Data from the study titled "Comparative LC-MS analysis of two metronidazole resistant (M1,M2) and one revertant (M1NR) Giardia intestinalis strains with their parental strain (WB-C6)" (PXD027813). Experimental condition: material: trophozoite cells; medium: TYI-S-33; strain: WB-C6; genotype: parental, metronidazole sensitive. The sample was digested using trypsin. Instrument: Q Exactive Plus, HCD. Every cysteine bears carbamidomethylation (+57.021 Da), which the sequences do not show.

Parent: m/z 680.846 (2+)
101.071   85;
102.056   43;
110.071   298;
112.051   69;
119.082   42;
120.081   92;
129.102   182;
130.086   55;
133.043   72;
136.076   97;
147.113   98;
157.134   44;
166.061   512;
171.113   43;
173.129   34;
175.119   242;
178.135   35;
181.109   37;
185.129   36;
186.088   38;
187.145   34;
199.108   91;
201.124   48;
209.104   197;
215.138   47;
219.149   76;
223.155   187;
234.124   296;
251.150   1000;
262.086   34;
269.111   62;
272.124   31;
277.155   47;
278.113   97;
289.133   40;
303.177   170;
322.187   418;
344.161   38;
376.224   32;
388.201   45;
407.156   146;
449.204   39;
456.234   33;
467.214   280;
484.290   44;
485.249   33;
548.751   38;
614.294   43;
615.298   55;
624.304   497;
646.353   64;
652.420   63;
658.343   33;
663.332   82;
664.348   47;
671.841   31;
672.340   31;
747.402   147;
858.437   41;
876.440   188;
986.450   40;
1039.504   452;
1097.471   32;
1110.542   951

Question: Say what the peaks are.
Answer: y1 +R = 175.119, y2 +Q = 303.177, y5 +TIE = 646.353, y6 +T = 747.402, y7 +E = 876.440, y8 +Y = 1039.504, y9 +A = 1110.542, y10^2 +H = 624.304, b2 +IH = 251.150, b3 +A = 322.187, b4 +Y = 485.249, b5 +E = 614.294, y7-18 = 858.437, y10-18^2 = 615.298, b8-18^2 = 456.234, a2 = 223.155, p-18^2 = 671.841, internal-HA-28 = 181.109, internal-TI-28 = 187.145, internal-HA = 209.104, internal-TI = 215.138, immonium Q = 101.071, immonium E = 102.056, immonium H = 110.071, immonium Y = 136.076, p-18^2 iso1 = 672.340

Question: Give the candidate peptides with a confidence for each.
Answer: IHAYETTIEQR, 0.99

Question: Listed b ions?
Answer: b2, b3, b4 and b5.

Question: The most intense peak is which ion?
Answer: It is b2 at m/z 251.150: the first 2 residues (IH), charge 1+.

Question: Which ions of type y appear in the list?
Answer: y1, y2, y5, y6, y7, y8, y9 and y10.

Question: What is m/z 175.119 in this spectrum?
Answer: The peak at m/z 175.119 is the ion y1, which here means the last residue (R), charge 1+.